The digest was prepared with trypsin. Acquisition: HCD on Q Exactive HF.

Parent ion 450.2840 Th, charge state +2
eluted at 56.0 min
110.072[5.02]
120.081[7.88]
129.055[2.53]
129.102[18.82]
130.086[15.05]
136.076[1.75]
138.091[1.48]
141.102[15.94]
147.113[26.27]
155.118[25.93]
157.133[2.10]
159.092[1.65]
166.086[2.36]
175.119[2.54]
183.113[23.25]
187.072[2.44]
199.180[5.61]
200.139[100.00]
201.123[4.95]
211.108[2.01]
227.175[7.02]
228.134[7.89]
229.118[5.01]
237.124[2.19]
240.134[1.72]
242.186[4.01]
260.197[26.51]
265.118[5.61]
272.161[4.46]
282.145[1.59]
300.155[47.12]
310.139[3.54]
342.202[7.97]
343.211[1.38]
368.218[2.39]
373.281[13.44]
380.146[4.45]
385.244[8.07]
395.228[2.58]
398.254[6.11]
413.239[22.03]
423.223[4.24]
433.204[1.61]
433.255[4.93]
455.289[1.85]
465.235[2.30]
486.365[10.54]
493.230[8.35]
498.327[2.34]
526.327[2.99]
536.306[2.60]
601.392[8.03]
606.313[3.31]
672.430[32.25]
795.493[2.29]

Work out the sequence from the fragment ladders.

For precursor m/z 450.2840 and charge 2+: neutral mass 898.553 Da.

Stepping through the y ions from the C-terminus, beginning from water plus a proton (19.018):
y1 147.113: +128.095 = K
y2 260.197: +113.084 = L/I
y3 373.281: +113.084 = L/I
y4 486.365: +113.084 = L/I
y5 601.392: +115.027 = D
y6 672.430: +71.038 = A
The whole peptide (MH+) lies 227.13 above the last y ion, matching a gap that could be A + R, or L/I + N, or Q + V

So far the sequence reads <227.13>ADLLLK, with masses in place of the unread parts. L stands for leucine or isoleucine, which have the same mass.

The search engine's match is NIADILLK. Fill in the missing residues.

- NI: calculated 227.127, observed 227.13
The peptide's calculated mass is 898.549 Da.

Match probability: 0.99
What each peak is: 129.102 is y1-H2O, 130.086 is y1-NH3, 147.113 is y1, 187.072 is AD internal, 199.180 is IL-CO internal, 200.139 is a2, 201.123 is DI-CO internal, 211.108 is b2-NH3, 227.175 is IL internal, 228.134 is b2, 229.118 is DI internal, 242.186 is y2-H2O, 260.197 is y2, 282.145 is b3-NH3, 300.155 is IAD internal, 342.202 is DIL internal, 373.281 is y3, 413.239 is IADI internal, 455.289 is DILL internal, 486.365 is y4, 601.392 is y5, 672.430 is y6